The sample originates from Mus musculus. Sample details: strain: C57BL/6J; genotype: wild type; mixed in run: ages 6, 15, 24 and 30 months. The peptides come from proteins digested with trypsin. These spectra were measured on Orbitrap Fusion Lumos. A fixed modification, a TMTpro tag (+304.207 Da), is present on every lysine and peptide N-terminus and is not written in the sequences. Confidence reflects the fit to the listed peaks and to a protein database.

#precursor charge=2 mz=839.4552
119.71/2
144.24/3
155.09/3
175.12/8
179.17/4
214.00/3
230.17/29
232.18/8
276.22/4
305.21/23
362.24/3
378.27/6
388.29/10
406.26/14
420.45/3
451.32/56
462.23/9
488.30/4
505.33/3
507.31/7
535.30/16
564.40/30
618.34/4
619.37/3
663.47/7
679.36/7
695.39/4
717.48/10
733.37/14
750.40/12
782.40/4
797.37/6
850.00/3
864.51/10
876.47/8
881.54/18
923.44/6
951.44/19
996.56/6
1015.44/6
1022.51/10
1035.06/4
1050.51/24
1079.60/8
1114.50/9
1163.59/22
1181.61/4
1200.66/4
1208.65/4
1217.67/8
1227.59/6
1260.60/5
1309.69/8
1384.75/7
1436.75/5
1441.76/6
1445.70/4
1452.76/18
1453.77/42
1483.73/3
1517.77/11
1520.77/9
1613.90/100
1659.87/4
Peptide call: TEM(ox)DW(diox)VLK (good, 90%)
Molecular formula: C62[13C]14H122N12[15N]4O23S | Theoretical neutral mass: 1676.8941 Da | Precursor mass error: +1.1 ppm | Bonds covered: 7 of 7 | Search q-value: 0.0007 | Protein match: Heterogeneous nuclear ribonucleoprotein F (Hnrnpf, Q9Z2X1) | Residues: 91-98 | Organism: Mus musculus | Measured neutral mass: 1676.896 Da
Labelled peaks:
119.71/2 <?>
144.24/3 <?>
155.09/3 <?>
175.12/8 <?>
179.17/4 <?>
214.00/3 <?>
230.17/29 <?>
232.18/8 <?>
276.22/4 <?>
305.21/23 <tag ion>
362.24/3 <?>
378.27/6 <a1>
388.29/10 <?>
406.26/14 <b1>
420.45/3 <?>
451.32/56 <y1>
462.23/9 <?>
488.30/4 <?>
505.33/3 <?>
507.31/7 <a2>
535.30/16 <b2>
564.40/30 <y2>
618.34/4 <b3-CH4SO>
619.37/3 <?>
663.47/7 <y3>
679.36/7 <?>
695.39/4 <?>
717.48/10 <?>
733.37/14 <b4-CH4SO>
750.40/12 <?>
782.40/4 <?>
797.37/6 <b4>
850.00/3 <?>
864.51/10 <y4-NH3>
876.47/8 <?>
881.54/18 <y4>
923.44/6 <?>
951.44/19 <b5-CH4SO>
996.56/6 <y5>
1015.44/6 <b5>
1022.51/10 <?>
1035.06/4 <?>
1050.51/24 <b6-CH4SO>
1079.60/8 <y6-CH4SO>
1114.50/9 <b6>
1163.59/22 <b7-CH4SO>
1181.61/4 <?>
1200.66/4 <?>
1208.65/4 <y7-CH4SO>
1217.67/8 <?>
1227.59/6 <b7>
1260.60/5 <?>
1309.69/8 <?>
1384.75/7 <?>
1436.75/5 <?>
1441.76/6 <?>
1445.70/4 <?>
1452.76/18 <?>
1453.77/42 <?>
1483.73/3 <?>
1517.77/11 <?>
1520.77/9 <?>
1613.90/100 <?>
1659.87/4 <?>